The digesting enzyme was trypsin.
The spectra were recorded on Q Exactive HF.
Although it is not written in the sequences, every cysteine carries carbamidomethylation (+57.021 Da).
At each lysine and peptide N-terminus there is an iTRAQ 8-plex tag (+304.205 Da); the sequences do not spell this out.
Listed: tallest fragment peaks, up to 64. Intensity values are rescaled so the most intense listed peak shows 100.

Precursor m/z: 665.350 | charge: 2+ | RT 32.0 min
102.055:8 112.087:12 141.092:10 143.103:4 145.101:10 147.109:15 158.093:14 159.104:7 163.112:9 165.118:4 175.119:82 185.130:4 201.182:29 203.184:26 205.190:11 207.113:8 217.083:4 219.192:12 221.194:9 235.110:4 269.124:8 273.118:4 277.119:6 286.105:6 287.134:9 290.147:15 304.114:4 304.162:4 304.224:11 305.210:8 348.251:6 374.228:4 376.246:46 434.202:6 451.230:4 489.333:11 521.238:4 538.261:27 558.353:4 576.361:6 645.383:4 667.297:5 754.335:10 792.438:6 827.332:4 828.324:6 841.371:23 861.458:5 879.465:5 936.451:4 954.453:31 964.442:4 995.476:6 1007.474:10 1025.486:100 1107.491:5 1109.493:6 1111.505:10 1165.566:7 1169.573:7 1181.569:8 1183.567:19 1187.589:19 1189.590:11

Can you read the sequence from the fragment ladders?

The precursor's neutral mass is 1328.685 Da, given m/z 665.350 and charge 2+.

Reading from the C-terminal end, the y series starts at water plus a proton (19.018):
y1 175.119: +156.101 = R
y2 304.162: +129.043 = E
y3 451.230: +147.068 = F
y4 538.261: +87.031 = S
y5 667.297: +129.036 = E
y6 754.335: +87.038 = S
y7 841.371: +87.036 = S
y8 954.453: +113.082 = L/I
How far from the last y ion to MH+? 375.24 = A with the terminal +304.21

We read the b series from the N-terminus, starting from a proton (1.007):
b1 376.246: +375.239 = A with the terminal +304.21
b2 489.333: +113.087 = L/I
b3 576.361: +87.028 = S
b5 792.438: +216.077 = possibly D + T, or E + S (order not shown)
b6 879.465: +87.027 = S
MH+ less water exceeds the last b ion by 432.22, corresponding to a gap that this step does not resolve

ALSSESFER is the matched peptide, and its calculated mass is 1328.688 Da. Caveat: nothing in these steps tells L from I.

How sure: 99%
Assignments: 102.06 is E immonium, 112.09 is R-NH3 immonium, 158.09 is y1-NH3, 175.12 is y1, 207.11 is int. SF-CO, 217.08 is int. SE, 235.11 is int. SF, 277.12 is int. FE, 286.11 is int. SSE-H2O, 287.13 is y2-NH3, 304.11 is int. SSE, 304.16 is y2, 305.21 is whole tag, 348.25 is a1, 376.25 is b1, 434.20 is y3-NH3, 451.23 is y3, 489.33 is b2, 521.24 is y4-NH3, 538.26 is y4, 558.35 is b3-H2O, 576.36 is b3, 645.38 is b4-H2O, 667.30 is y5, 754.34 is y6, 792.44 is b5, 841.37 is y7, 861.46 is b6-H2O, 879.47 is b6, 936.45 is y8-H2O, 954.45 is y8